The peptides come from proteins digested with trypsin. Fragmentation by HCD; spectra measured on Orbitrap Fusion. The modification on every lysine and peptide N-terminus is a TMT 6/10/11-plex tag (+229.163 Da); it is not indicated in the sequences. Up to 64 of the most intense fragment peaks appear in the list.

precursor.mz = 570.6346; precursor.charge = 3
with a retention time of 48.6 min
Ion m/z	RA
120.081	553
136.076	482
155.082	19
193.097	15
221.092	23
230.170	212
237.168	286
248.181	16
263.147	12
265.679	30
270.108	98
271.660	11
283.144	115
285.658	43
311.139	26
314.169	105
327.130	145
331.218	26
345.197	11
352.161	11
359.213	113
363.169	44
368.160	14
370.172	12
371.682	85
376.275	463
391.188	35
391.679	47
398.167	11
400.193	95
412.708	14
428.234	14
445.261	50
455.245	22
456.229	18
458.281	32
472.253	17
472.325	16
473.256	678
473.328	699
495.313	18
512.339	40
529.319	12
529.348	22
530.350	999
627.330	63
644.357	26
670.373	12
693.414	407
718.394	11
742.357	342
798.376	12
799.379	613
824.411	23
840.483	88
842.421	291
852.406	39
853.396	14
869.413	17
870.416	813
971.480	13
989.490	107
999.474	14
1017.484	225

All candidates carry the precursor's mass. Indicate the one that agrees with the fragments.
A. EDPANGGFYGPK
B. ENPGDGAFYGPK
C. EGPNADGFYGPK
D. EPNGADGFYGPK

Final answer: B, ENPGDGAFYGPK. Tally of matched b and y ions: 10 for A, 14 for B, 11 for C and 11 for D.

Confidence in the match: 99%
Peak assignments: y1 (376.275) | y2 (473.328) | y2++ (237.168) | y3 (530.350) | y3++ (265.679) | y4 (693.414) | y5 (840.483) | b1 (359.213) | b2 (473.256) | b4 (627.330) | b5 (742.357) | b6 (799.379) | b7 (870.416) | b8 (1017.484) | y3-H2O (512.339) | b2-H2O (455.245) | b2-NH3 (456.229) | b7-H2O (852.406) | b7-NH3 (853.396) | b8-H2O (999.474) | a1 (331.218) | a2 (445.261) | a7 (842.421) | a8 (989.490) | internal-PG (155.082) | internal-YG-CO (193.097) | internal-YG (221.092) | internal-PGD (270.108) | internal-FY-CO (283.144) | internal-FY (311.139) | internal-PGDG (327.130) | internal-FYG (368.160) | internal-PGDGA (398.167) | Imm-F (120.081) | Imm-Y (136.076) | cleaved tag (230.170)